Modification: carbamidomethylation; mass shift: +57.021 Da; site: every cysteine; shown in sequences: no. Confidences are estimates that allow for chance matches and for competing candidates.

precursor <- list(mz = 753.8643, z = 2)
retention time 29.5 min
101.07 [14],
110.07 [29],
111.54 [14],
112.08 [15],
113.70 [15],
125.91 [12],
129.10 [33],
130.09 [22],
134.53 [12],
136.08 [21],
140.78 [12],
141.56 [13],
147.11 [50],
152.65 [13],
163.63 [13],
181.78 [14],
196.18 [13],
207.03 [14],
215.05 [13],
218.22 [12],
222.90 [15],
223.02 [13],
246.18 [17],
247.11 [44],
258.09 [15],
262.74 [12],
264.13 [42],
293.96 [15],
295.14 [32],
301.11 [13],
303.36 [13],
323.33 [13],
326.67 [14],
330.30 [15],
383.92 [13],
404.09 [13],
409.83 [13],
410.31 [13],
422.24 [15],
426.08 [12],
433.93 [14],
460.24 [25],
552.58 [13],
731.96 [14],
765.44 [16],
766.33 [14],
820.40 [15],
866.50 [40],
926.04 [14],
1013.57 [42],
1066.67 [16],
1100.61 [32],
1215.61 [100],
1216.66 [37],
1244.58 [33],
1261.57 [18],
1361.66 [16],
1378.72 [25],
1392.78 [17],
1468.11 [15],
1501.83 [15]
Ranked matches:
1. QYDSFTYRAEVK | 0.90
Modified residues: none | Elemental formula: C68H99N17O22 | Precursor error: -0.7 ppm | Backbone bonds with an ion: 3 of 11 | Residues the ladder does not order: Q1-Y2, D3-E10
Peak annotations:
a1: 101.07
y1-H2O: 129.10
y1-NH3: 130.09
Y immonium: 136.08
y1: 147.11
y2: 246.18
a2: 264.13
y10: 1215.61
b10: 1261.57
y11-NH3: 1361.66

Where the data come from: Sample source (organism): Homo sapiens. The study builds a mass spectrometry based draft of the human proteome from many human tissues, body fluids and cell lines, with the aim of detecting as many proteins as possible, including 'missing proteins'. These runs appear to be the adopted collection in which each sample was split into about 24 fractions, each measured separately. Protease for the digest: trypsin. Ion dissociation was performed by HCD.